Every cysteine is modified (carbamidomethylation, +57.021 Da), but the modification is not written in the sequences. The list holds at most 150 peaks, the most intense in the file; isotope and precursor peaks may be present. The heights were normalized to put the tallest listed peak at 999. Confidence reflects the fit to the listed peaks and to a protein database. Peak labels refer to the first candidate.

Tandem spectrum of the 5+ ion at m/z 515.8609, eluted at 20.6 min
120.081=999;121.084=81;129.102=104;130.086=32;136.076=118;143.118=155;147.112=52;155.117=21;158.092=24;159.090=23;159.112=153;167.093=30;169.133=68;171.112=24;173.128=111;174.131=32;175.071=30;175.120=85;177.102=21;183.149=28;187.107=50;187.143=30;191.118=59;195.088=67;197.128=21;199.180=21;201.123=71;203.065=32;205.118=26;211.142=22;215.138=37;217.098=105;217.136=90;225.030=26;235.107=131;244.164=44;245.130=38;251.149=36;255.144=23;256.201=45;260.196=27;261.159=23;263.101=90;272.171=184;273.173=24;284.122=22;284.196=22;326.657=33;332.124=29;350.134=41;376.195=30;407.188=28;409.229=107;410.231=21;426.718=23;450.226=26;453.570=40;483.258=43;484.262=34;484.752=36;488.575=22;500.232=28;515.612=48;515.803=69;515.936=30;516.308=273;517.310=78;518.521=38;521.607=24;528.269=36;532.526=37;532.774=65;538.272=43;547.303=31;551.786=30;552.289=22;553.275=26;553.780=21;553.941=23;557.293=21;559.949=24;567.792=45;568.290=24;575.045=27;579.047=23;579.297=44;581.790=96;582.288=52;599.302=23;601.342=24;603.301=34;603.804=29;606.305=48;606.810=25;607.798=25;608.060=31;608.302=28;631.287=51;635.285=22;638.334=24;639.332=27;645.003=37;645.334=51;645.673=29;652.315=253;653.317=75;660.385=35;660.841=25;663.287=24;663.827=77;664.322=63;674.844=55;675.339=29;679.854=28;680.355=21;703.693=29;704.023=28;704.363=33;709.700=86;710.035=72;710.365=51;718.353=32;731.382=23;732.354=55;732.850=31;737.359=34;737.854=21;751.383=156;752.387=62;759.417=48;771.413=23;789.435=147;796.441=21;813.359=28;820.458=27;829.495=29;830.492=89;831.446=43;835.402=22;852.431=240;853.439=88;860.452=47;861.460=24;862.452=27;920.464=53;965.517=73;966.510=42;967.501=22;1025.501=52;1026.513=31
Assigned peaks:
mz,ion
175.120,y1+
272.171,y2+
409.229,y3+
205.118,y3++
538.272,y4+
652.315,y5+
326.657,y5++
751.383,y6+
376.195,y6++
852.431,y7+
426.718,y7++
965.517,y8+
483.258,y8++
551.786,y9++
645.003,y16+++
709.700,y18+++
263.101,b2+
350.134,b3+
631.287,b11++
737.359,b13++
158.092,y1-NH3+
255.144,y2-NH3+
635.285,y5-NH3+
835.402,y7-NH3+
332.124,b3-H2O+
235.107,a2+
159.112,SV-CO internal
167.093,GH-CO internal
173.128,TV-CO internal
175.071,DS-CO internal
187.107,SV internal
187.143,LT-CO internal
195.088,GH internal
197.128,LT-H2O internal
201.123,TV internal
203.065,DS internal
215.138,LT internal
251.149,LH internal
120.081,imm. F
136.076,imm. Y
121.084,imm. F iso1
174.131,TV-CO internal iso1
273.173,y2+ iso1
410.231,y3+ iso1
552.289,y9++ iso1
645.334,y16+++ iso1
645.673,y16+++ iso2
653.317,y5+ iso1
710.035,y18+++ iso1
710.365,y18+++ iso2
752.387,y6+ iso1
853.439,y7+ iso1
Proposed sequence: FDSVGHYSRPDVLHLTVNEHPR
P(correct): 99%
Mods: none | Molecular formula: C114H171N35O34 | Monoisotopic mass: 2574.2728 Da | Mass error: -1.8 ppm | Matched intensity: 51% | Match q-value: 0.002 | Order taken from the database: F1-D2, G5-H6, Y7-D11, V12-L13

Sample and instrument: The sample originates from Arabidopsis thaliana. Sample details: material: anthers; time: flower stage 12-15; extract: immunoprecipitate. The protease here was trypsin. Recorded with HCD fragmentation (instrument: LTQ).